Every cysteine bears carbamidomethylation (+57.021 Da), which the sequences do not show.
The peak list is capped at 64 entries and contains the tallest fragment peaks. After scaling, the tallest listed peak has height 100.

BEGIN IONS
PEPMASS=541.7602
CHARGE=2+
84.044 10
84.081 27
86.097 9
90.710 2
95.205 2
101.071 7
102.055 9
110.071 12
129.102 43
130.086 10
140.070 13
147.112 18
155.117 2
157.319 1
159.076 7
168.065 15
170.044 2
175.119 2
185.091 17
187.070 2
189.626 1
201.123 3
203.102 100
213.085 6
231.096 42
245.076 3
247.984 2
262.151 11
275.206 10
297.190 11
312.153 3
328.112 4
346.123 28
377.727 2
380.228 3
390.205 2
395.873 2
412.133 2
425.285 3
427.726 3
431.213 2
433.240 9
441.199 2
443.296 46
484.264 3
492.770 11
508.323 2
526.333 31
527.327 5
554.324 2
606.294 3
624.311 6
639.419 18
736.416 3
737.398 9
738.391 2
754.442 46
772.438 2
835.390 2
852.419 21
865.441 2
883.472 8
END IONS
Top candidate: TEDIT(+79.97)PAKK
Assignment confidence: 0.99
Mods: phosphorylation on T5
Elemental formula: C43H76N11O19P
Calculated mass: 1081.5057 Da
Matched intensity: 78%
Cleavages seen: 6 of 8
Neutral mass: 1081.506 Da
Order not fixed by the main ion series: T1-E2, P6-A7
Fragment ions: 84.044: imm(E-H2O), 84.081: imm(K-NH3), 86.097: imm(L/I), 102.055: imm(E), 129.102: y1-H2O, 130.086: y1-NH3, 147.112: y1, 203.102: a2, 213.085: b2-H2O, 231.096: b2, 245.076: ED internal, 275.206: y2, 297.190: PAK internal, 328.112: b3-H2O, 346.123: b3, 377.727: y7-H3PO4²⁺, 425.285: y4-H2O, 441.199: b4-H2O, 443.296: y4, 492.770: precursor-H3PO4²⁺, 526.333: y5-H3PO4, 527.327: y5-H3PO4 iso1, 606.294: y5-H2O, 624.311: y5, 639.419: y6-H3PO4, 737.398: y6, 738.391: y6 iso1, 754.442: y7-H3PO4, 835.390: y7-NH3, 852.419: y7

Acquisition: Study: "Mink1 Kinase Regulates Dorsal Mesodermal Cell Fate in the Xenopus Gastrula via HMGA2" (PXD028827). Biological source: Xenopus tropicalis. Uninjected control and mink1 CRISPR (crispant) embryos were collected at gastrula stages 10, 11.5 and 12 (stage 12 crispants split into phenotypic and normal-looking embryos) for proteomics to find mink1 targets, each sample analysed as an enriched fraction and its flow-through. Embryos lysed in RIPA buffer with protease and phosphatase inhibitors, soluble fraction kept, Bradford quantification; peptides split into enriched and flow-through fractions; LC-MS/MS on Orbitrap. The sample: material: whole embryo lysate, soluble fraction; genotype: wild type; treatment: uninjected control; time: stage 10. Acquisition was done on LTQ Orbitrap Elite.